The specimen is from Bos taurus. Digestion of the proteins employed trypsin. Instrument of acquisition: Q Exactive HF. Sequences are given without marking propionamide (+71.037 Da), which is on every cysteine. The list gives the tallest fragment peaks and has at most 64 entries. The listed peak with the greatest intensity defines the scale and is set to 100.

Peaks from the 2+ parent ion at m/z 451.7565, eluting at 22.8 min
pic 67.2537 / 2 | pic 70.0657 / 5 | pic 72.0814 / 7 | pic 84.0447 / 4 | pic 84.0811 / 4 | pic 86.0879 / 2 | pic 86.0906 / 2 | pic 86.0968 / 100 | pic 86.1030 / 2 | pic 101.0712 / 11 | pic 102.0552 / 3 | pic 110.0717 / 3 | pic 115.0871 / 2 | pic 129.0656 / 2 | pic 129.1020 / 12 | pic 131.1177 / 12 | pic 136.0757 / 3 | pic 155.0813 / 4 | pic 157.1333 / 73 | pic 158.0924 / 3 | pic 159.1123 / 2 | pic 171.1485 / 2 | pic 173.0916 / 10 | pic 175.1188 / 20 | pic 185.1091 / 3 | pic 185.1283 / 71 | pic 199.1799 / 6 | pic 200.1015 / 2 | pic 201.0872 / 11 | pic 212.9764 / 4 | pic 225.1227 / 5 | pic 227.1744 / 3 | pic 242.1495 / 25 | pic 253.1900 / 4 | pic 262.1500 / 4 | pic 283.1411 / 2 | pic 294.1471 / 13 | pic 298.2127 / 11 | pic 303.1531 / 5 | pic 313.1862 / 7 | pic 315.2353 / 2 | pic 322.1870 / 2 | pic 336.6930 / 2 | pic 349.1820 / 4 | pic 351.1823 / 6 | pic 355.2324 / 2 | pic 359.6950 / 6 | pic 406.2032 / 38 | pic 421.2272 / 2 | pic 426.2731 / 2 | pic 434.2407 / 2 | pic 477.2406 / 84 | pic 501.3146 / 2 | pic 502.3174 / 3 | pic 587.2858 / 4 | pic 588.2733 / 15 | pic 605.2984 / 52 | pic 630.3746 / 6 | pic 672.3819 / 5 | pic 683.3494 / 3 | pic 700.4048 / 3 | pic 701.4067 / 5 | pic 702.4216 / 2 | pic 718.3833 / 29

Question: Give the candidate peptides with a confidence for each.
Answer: ALLQAGSSR
Confidence: 0.99
Not ruled out: -

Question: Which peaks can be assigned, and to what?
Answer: 86.0968 [immonium L/I]; 477.2406 [y5]; 157.1333 [a2]; 185.1283 [b2]; 605.2984 [y6]; 406.2032 [y4]; 718.3833 [y7]; 242.1495 [int LQ]; 175.1188 [y1]; 588.2733 [y6-NH3]; 294.1471 [y6-H2O^2]; 101.0712 [immonium Q]; 298.2127 [b3]; 313.1862 [int LQA]; 199.1799 [int LL-CO]; 351.1823 [y7-NH3^2]; 359.6950 [y7^2]; 303.1531 [y6^2]; 262.1500 [y2]; 349.1820 [y3]; 587.2858 [y6-H2O]; 84.0447 [immonium Q-NH3]; 158.0924 [y1-NH3]; 227.1744 [int LL]; 200.1015 [int QA]; 129.0656 [int AG]; 355.2324 [int LLQ]; 426.2731 [b4]

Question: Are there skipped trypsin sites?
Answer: Missed sites: 0.